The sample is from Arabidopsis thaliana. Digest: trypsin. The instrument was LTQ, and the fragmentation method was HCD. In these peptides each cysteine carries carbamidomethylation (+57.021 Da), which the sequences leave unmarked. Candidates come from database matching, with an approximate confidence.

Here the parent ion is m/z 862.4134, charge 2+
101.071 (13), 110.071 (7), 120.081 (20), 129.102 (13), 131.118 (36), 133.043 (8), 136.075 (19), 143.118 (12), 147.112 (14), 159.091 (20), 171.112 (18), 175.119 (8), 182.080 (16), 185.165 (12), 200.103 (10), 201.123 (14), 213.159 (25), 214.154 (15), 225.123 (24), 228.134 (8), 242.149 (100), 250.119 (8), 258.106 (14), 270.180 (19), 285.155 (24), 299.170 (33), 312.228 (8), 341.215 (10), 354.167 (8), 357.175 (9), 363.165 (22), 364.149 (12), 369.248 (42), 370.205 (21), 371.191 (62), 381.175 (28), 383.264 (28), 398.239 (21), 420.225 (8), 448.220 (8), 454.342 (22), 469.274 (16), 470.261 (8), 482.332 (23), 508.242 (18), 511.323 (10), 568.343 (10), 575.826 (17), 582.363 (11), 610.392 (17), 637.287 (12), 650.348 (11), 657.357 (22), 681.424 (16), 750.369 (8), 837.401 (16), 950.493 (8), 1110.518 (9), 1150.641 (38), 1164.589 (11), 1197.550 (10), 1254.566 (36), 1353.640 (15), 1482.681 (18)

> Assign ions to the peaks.
242.149 [b2], 371.191 [b3], 1254.566 [y11], 225.123 [b2-NH3], 1482.681 [y13], 508.242 [y4], 837.401 [y7], 1353.640 [y12], 214.154 [a2], 147.112 [y1], 101.071 [imm. Q], 129.102 [y1-H2O], 637.287 [y5], 1197.550 [y10], 1110.518 [y9], 357.175 [int. QEV], 750.369 [y6], 133.043 [imm. C(cam)], 354.167 [b3-NH3], 470.261 [b4], 950.493 [y8]

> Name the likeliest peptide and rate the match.
LQEVGSCLSLETMEK (0.99)

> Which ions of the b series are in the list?
b2, b3 and b4.

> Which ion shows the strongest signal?
m/z 242.149 represents b2, namely the first 2 residues (LQ), charge 1+.

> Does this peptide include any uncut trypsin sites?
Zero.